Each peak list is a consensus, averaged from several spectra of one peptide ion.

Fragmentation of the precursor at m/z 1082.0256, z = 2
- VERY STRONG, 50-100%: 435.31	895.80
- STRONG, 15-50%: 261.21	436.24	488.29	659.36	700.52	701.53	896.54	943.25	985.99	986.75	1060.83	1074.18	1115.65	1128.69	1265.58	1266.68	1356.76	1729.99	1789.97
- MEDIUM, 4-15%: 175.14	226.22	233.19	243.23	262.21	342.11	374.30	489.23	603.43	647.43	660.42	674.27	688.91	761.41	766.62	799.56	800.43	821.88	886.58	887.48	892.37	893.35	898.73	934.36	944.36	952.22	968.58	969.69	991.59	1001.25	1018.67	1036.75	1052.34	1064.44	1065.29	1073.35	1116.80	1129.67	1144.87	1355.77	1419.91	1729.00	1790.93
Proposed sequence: YPIPQGEIHHVMNPDPYR
How sure: 0.99
Next best: none close
PTMs: none; Calculated mass: 2162.0367 Da; Intensity explained: 48%; Backbone bonds with an ion: 10 of 17
Annotation: [(175.14, "y1"), (233.19, "a2"), (243.23, "b2-H2O"), (261.21, "b2"), (374.30, "b3"), (435.31, "y3"), (436.24, "y3 iso1"), (647.43, "y5"), (761.41, "y6"), (892.37, "y7"), (895.80, "y15++"), (898.73, "b8"), (943.25, "y16-H2O++"), (952.22, "y16++"), (991.59, "y8"), (1018.67, "b9-NH3"), (1073.35, "precursor-H2O++"), (1128.69, "y9"), (1129.67, "y9 iso1"), (1265.58, "y10"), (1266.68, "y10 iso1"), (1729.00, "b15"), (1789.97, "y15"), (1790.93, "y15 iso1")]

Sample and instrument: Origin (species): Zea mays. Which fragmentation method? HCD. Expect fragment mass errors of up to 0.5 m/z.